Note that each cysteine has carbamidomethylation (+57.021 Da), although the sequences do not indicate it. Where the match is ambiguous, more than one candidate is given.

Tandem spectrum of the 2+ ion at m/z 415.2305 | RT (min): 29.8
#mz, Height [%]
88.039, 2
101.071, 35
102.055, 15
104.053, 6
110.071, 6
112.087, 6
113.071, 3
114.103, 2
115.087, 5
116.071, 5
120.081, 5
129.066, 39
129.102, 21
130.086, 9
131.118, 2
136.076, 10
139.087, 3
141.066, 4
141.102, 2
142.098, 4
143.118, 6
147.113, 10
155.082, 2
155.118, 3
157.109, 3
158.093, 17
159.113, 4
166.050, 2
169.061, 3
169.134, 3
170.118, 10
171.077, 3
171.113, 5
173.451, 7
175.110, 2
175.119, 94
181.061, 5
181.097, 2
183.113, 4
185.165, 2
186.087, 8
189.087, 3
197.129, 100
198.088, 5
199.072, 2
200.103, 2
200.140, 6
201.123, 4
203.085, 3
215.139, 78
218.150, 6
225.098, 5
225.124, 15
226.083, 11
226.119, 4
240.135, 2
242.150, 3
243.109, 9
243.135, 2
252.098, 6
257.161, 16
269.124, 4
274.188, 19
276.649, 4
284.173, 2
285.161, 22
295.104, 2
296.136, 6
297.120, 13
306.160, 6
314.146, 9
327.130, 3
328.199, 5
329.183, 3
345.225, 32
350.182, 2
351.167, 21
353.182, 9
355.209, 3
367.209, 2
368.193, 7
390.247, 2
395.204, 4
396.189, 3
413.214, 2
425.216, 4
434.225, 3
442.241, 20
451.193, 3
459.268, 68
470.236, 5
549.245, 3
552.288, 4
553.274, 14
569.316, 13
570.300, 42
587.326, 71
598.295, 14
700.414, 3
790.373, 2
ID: EIQNAVR
Confidence in the match: 99%
PTMs: none
Molecular formula: C34H60N12O12
Precursor error: +1.3 ppm
Bond coverage: 6 of 6
Protein match: Putative dipeptidase (pepD2, D5RFX7)
Protein's organism: Fusobacterium nucleatum
Precursor neutral mass: 828.446 Da
Order taken from the database: none
Peak annotations:
  175.119 y1 +R
  274.188 y2 +V
  345.225 y3 +A
  459.268 y4 +N
  587.326 y5 +Q
  700.414 y6 +I
  243.135 b2 +EI
  157.109 y1-H2O
  158.093 y1-NH3
  257.161 y2-NH3
  328.199 y3-NH3
  442.241 y4-NH3
  570.300 y5-NH3
  225.124 b2-H2O
  353.182 b3-H2O
  102.055 a1
  215.139 a2
  143.118 int AV-CO
  171.113 int AV
  186.087 int NA
  242.150 int IQ
  243.109 int QN
  314.146 int QNA
  413.214 int QNAV
  101.071 imm Q
  112.087 imm R-NH3

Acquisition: Source organism: Fusobacterium nucleatum subsp. nucleatum ATCC 23726. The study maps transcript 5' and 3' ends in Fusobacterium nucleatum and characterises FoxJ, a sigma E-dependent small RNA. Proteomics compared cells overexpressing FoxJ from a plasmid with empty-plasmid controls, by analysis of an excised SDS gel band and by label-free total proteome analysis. Experimental condition: strain: ATCC 23726; material: cells; genome: NZ_CP028109.1. The protein sample was treated with trypsin for digestion. MS/MS on Orbitrap Fusion, fragmentation by HCD.